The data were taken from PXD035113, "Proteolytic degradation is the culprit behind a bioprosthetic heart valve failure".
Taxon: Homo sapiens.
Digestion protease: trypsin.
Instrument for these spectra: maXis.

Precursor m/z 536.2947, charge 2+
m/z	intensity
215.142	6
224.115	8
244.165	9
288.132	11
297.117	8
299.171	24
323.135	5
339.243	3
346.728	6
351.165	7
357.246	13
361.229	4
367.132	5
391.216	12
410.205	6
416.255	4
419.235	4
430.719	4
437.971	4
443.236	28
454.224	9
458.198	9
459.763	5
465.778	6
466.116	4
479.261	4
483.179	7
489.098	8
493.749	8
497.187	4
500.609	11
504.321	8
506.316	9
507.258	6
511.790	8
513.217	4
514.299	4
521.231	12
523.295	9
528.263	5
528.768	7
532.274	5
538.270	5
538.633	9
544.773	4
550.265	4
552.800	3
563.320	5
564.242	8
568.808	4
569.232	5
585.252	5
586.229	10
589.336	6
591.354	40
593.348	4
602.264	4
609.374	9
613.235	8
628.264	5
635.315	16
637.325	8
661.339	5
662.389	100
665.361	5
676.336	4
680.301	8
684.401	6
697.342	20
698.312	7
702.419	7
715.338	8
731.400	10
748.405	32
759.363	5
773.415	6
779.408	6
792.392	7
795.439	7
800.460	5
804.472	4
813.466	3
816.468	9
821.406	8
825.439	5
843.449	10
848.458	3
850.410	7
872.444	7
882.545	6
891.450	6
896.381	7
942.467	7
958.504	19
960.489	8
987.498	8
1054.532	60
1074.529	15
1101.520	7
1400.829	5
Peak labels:
244.165 y(2)
357.246 y(3)
504.321 y(4)
591.354 y(5)
662.389 y(6)
958.504 y(9)
410.205 b(4)
715.338 b(7)
339.243 y(3)-H2O
773.415 y(7)-NH3
550.265 b(6)-H2O
697.342 b(7)-H2O
698.312 b(7)-NH3
Rank 1: LD(-18.01)AQASFLPK
Estimated probability: 85%
Modifications: dehydration on D2
Calculated mass: 1070.5760 Da
Precursor error: -1.1 ppm
Matched intensity: 26%
Backbone bonds with an ion: 6 of 9
Source protein: Inter-alpha-trypsin inhibitor heavy chain H1 (ITIH1, P19827)
Position in protein: 205-214
Taxon: Homo sapiens
Precursor neutral mass: 1070.575 Da